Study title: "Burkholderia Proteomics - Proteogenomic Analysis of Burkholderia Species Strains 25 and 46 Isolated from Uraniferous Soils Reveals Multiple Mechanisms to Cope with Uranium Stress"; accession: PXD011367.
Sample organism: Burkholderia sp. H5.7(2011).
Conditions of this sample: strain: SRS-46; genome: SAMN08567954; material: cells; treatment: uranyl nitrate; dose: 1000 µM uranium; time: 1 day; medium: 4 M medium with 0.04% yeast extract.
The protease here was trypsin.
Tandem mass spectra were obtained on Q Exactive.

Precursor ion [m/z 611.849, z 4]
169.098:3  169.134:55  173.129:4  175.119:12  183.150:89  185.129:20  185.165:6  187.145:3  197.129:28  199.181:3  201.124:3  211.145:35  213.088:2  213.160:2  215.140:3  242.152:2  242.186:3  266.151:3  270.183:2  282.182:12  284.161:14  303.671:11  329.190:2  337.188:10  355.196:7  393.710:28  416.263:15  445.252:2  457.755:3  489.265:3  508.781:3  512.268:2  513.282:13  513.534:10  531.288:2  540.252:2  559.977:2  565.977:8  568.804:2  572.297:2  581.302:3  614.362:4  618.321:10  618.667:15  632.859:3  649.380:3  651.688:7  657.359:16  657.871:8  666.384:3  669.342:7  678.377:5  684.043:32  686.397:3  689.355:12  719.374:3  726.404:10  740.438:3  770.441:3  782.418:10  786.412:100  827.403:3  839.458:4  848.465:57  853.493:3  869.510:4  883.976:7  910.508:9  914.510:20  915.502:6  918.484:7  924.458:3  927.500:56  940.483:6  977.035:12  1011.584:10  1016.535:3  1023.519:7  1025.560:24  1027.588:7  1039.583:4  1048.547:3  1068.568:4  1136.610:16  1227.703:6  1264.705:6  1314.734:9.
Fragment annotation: y1 +R 175.119 | y3 +QL 416.263 | y4 +D 531.288 | y4^2+ 266.151 | y5 +S 618.321 | y6 +A 689.355 | y7 +P 786.412 | y7^2+ 393.710 | y8 +K 914.510 | y8^2+ 457.755 | y9 +L 1027.588 | y11 +SL 1227.703 | y11^2+ 614.362 | y12 +S 1314.734 | y12^2+ 657.871 | y13^2+ +H 726.404 | y15^2+ +PF 848.465 | y15^3+ 565.977 | y16^2+ +A 883.976 | y17^2+ +S 927.500 | y17^3+ 618.667 | y18^2+ +V 977.035 | y18^3+ 651.688 | y19^2+ +P 1025.560 | y19^3+ 684.043 | b2 +AL 185.129 | b3 +P 282.182 | y4-H2O 513.282 | y15-H2O^2+ 839.458 | y17-H2O^2+ 918.484 | b17-H2O^2+ 869.510 | internal AP 169.098 | internal PV-CO 169.134 | internal SL-CO 173.129 | internal LP-CO 183.150 | internal PV 197.129 | internal SL 201.124 | internal LP 211.145 | internal QL 242.152 | internal LK 242.186 | internal PVS 284.161 | internal PVSA 355.196 | internal PFHSSL 669.342
Hits:
* ALPLPVSAPFHSSLLKPASDQLR (confident)
Chemical formula: C112H182N30O31 | Backbone bonds with an ion: 18 of 22